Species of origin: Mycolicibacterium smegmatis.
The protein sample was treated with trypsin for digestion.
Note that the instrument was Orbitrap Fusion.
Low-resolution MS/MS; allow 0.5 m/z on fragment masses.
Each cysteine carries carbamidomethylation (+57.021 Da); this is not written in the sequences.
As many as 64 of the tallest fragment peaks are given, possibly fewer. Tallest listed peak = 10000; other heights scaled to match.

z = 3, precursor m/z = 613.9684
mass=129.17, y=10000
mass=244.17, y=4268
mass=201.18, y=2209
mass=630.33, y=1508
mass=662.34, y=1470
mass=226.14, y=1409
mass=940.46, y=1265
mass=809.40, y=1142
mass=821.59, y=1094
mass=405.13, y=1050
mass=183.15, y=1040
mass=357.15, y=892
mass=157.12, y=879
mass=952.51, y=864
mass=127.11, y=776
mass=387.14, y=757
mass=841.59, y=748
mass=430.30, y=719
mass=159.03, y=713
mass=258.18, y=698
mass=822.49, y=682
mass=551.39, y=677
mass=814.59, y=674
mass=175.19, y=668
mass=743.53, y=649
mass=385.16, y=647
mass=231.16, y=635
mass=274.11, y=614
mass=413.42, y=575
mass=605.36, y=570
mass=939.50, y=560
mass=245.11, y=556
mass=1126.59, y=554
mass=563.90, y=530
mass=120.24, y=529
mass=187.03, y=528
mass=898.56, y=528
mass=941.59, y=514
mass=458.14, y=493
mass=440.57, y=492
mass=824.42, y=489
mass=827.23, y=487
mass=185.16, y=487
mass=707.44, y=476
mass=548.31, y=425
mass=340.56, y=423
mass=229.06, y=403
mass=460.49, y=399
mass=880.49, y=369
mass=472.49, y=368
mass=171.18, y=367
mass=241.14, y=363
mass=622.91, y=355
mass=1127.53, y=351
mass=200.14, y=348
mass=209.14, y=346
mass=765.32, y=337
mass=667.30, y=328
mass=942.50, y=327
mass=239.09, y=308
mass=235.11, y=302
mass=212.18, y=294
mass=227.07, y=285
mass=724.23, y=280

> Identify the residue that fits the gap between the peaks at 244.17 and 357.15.
Spacing 112.98 -> leucine or isoleucine (L/I), residue mass 113.08.

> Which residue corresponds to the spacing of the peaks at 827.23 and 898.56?
Spacing 71.33 -> alanine (A), residue mass 71.04.

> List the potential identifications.
EVAEHGGM(ox)AQAISEGIPK (0.99)

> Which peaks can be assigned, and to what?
[(244.17, "y2"), (357.15, "y3"), (630.33, "y6"), (743.53, "y7"), (814.59, "y8"), (229.06, "b2"), (827.23, "b8"), (898.56, "b9"), (129.17, "y1-H2O"), (226.14, "y2-H2O"), (548.31, "b5-H2O"), (605.36, "b6-H2O"), (662.34, "b7-H2O"), (809.40, "b8-H2O"), (405.13, "b8-H2O^2"), (201.18, "a2")]

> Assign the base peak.
Assignment for m/z 129.17: y1-H2O, i.e. the last residue (K), charge 1+ after loss of water.

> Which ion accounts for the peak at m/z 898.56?
Identity of m/z 898.56: b9 - the first 9 residues (EVAEHGGMA), charge 1+.